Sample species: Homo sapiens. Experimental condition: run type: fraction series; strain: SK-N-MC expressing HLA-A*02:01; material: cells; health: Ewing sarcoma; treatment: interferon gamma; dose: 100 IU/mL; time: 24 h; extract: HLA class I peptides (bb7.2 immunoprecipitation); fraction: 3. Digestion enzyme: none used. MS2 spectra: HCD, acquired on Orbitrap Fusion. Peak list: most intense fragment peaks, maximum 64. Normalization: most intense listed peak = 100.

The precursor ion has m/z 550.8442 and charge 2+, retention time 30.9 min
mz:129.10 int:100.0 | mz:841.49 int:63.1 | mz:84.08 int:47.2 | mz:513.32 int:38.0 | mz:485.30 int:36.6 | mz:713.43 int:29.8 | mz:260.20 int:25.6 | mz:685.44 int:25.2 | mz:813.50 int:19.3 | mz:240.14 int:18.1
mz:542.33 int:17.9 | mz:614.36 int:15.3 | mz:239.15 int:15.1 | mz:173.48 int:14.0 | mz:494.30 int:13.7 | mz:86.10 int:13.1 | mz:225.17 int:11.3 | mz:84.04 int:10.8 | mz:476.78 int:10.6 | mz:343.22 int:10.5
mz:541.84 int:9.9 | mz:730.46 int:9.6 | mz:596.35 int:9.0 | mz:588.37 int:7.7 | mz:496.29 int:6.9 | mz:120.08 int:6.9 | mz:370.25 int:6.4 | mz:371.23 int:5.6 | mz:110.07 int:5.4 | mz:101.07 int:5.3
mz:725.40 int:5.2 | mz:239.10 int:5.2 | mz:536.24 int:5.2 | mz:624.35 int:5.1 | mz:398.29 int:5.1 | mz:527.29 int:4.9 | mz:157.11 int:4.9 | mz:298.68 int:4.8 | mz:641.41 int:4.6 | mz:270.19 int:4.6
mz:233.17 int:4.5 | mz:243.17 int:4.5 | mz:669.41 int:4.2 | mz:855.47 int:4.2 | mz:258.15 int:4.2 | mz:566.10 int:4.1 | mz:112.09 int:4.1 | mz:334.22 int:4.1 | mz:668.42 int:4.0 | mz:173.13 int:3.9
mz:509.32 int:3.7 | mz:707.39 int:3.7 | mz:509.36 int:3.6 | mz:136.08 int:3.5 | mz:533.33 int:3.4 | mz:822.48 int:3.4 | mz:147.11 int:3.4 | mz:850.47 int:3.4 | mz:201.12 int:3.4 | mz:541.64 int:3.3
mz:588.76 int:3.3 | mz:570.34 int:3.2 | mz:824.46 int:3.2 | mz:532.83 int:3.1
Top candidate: RIKDTVQKL
Est. probability: 99%
Calculated mass: 1099.6713 Da | Share of listed intensity explained: 58% | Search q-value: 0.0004 | Protein: E3 ubiquitin-protein transferase RMND5A (RMND5A, Q9H871) | Position in protein: 67-75 | Species: Homo sapiens | Precursor neutral mass: 1099.674 Da | Order taken from the database: R1-I2
Peak labels: imm. Q-NH3 84.04, imm. K-NH3 84.08, imm. L/I 86.10, imm. Q 101.07, imm. R-NH3 112.09, internal TV-CO 173.13, internal TV 201.12, y2-NH3 243.17, y2 260.20, b2 270.19, b5-H2O++ 298.68, y3-H2O 370.25, y3-NH3 371.23, b3 398.29, b8-NH3++ 476.78, b8++ 485.30, b4-NH3 496.29, b4 513.32, precursor-H2O++ 541.84, precursor-NH3++ 542.33, y5 588.37, b5-H2O 596.35, b5 614.36, a6 685.44, b6 713.43, a7 813.50, b7-NH3 824.46, b7 841.49